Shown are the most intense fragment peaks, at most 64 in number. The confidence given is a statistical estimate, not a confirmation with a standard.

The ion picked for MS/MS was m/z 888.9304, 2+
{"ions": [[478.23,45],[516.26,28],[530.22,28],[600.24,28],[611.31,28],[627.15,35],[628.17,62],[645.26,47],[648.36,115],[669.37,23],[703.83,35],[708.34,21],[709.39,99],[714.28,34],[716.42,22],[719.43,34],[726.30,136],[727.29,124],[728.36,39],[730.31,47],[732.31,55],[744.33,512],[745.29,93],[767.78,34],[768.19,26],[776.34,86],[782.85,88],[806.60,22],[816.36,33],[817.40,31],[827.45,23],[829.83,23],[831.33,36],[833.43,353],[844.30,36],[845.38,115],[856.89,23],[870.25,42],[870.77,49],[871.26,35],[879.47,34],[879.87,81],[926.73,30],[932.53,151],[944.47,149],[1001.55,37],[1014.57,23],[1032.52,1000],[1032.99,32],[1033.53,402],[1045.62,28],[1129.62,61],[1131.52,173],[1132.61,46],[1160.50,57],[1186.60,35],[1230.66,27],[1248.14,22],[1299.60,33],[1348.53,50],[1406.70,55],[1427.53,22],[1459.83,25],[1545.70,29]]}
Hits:
- VITDGMDIVGGAGIC[Carbamidomethyl]NGK, probability 0.99
Error: -4.7 ppm
Bonds covered: 12 of 17
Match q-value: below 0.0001
Precursor neutral mass: 1775.846 Da
Order not fixed by the main ion series: V1-I2, T3-D4, G5-M6, N16-K18
Annotated peaks:
| m/z | ion |
|---|---|
| 478.23 | y4 |
| 648.36 | y6 |
| 719.43 | y7 |
| 776.34 | y8 |
| 833.43 | y9 |
| 932.53 | y10 |
| 1045.62 | y11 |
| 1160.50 | y12 |
| 1348.53 | y14 |
| 782.85 | y16++ |
| 732.31 | b7 |
| 845.38 | b8 |
| 944.47 | b9 |
| 1001.55 | b10 |
| 1129.62 | b12 |
| 1186.60 | b13 |
| 1299.60 | b14 |
| 1459.83 | b15 |
| 816.36 | y9-NH3 |
| 714.28 | b7-H2O |
| 827.45 | b8-H2O |
| 1545.70 | a16 |
| 879.87 | p-H2O++ |

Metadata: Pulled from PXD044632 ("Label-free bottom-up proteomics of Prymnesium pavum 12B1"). Material from Prymnesium parvum was analysed. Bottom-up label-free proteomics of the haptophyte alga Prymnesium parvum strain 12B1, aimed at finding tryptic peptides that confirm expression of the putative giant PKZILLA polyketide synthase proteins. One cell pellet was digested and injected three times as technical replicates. Sample conditions: strain: 12B1; material: lyophilized cell pellet; extract: tryptic peptides (urea/SDS lysate). Peptides were produced with trypsin as the protease. The spectra come from Orbitrap Fusion, and fragmentation was by CID. Fragment m/z values are accurate only to about 0.5.